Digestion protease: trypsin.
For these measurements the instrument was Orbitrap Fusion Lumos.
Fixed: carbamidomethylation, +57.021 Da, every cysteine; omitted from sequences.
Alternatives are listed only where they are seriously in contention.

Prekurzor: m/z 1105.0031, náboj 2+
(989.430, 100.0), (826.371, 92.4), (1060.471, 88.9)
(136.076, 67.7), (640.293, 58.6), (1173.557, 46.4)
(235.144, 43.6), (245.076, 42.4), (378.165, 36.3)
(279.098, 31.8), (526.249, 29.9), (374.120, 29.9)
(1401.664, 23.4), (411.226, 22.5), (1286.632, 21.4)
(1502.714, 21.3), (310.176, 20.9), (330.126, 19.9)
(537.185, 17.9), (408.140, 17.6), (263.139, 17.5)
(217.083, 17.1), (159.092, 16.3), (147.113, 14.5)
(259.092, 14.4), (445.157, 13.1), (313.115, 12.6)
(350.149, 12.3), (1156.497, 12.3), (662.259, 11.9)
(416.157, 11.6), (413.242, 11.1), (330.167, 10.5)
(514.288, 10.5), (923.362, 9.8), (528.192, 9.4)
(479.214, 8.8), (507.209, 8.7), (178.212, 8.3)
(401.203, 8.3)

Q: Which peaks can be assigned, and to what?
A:
| m/z | ion |
|---|---|
| 147.113 | y1 |
| 310.176 | y2 |
| 411.226 | y3 |
| 526.249 | y4 |
| 640.293 | y5 |
| 826.371 | y6 |
| 989.430 | y7 |
| 1060.471 | y8 |
| 1173.557 | y9 |
| 1286.632 | y10 |
| 1401.664 | y11 |
| 1502.714 | y12 |
| 263.139 | b2 |
| 378.165 | b3 |
| 507.209 | b4 |
| 923.362 | b8 |
| 235.144 | a2 |
| 479.214 | a4 |
| 217.083 | int. TD |
| 245.076 | int. DE |
| 259.092 | int. EE |
| 279.098 | int. YD |
| 330.126 | int. EEA |
| 330.167 | int. TDL |
| 350.149 | int. YW |
| 374.120 | int. DEE |
| 401.203 | int. ATDL |
| 408.140 | int. YDE |
| 413.242 | int. DLLA |
| 416.157 | int. WND |
| 445.157 | int. DEEA |
| 537.185 | int. YDEE |
| 136.076 | imm Y |
| 159.092 | imm W |

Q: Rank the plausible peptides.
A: VYDEEATDLLAYWNDTYK
Confidence: 99%